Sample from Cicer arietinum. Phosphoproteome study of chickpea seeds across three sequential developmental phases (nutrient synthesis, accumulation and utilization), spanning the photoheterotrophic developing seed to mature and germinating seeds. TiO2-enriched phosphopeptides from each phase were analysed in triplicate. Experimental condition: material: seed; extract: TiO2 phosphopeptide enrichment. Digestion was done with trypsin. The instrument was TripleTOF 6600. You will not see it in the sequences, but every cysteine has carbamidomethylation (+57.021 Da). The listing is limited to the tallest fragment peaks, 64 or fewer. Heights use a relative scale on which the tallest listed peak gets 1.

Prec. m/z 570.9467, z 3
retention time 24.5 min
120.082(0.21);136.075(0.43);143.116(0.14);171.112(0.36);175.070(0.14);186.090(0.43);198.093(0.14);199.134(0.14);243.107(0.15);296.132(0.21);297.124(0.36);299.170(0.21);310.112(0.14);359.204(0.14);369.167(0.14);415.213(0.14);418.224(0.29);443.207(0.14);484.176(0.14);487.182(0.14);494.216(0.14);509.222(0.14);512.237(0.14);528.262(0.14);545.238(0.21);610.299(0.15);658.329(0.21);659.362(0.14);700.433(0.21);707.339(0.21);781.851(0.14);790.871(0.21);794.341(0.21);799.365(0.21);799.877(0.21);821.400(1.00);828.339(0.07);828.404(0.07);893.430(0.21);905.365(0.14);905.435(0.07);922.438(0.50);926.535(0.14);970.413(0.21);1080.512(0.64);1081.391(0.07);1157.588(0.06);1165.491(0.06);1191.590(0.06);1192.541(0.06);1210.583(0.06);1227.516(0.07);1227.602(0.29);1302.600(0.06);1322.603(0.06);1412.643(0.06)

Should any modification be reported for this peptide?
Nope.

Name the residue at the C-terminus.
Lysine [K].

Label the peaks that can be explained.
y6 821.400, y9 1080.512, y7 922.438, imm. Y 136.075, b2 171.112, y10 1227.602, y14++ 799.365, imm. F 120.082, b3 299.170, y5 658.329, y14-NH3++ 790.871, internal GQG 243.107, a2 143.116, y12 1412.643

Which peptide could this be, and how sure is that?
LGQGQFGTTYLCTHK (99%)

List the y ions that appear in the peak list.
y5, y6, y7, y9, y10, y12 and y14.

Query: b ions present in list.
b2 and b3.